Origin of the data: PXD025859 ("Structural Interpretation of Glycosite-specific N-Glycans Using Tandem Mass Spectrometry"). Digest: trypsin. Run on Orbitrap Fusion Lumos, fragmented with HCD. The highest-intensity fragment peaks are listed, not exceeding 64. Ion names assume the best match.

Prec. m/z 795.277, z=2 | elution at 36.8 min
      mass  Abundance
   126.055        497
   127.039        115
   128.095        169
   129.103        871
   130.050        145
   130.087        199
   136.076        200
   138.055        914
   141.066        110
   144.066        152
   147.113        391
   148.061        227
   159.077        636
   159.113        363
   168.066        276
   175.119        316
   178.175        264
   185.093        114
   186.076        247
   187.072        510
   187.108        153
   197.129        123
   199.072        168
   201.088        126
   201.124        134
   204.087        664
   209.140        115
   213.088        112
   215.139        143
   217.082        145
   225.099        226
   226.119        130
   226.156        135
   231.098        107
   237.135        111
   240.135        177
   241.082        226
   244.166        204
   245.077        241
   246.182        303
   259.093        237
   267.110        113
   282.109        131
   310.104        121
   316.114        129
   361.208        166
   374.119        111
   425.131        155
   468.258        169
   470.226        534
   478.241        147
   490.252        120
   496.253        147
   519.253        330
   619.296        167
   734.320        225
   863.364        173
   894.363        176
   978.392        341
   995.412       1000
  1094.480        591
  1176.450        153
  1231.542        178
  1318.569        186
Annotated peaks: 129.103 (y1-H2O), 130.087 (y1-NH3), 147.113 (y1), 159.077 (a2), 187.072 (b2), 246.182 (y2), 316.114 (b3), 361.208 (y3), 374.119 (int(EDE)), 490.252 (y4), 619.296 (y5), 734.320 (y6), 863.364 (y7), 978.392 (y8), 1176.450 (y10-H3PO4)
Sequence: DAES[+79.9663]EDEDEEDVK (confidence 0.99)
Modified residues: phosphorylation on S4
Elemental formula: C58H89N14O36P
Matched intensity: 28%
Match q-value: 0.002
Protein match: Nucleophosmin (Npm1, Q61937)
Residues: 122-134
Peptide ends: one end was not made by the enzyme
Order not fixed by the main ion series: D1-A2, S4-E5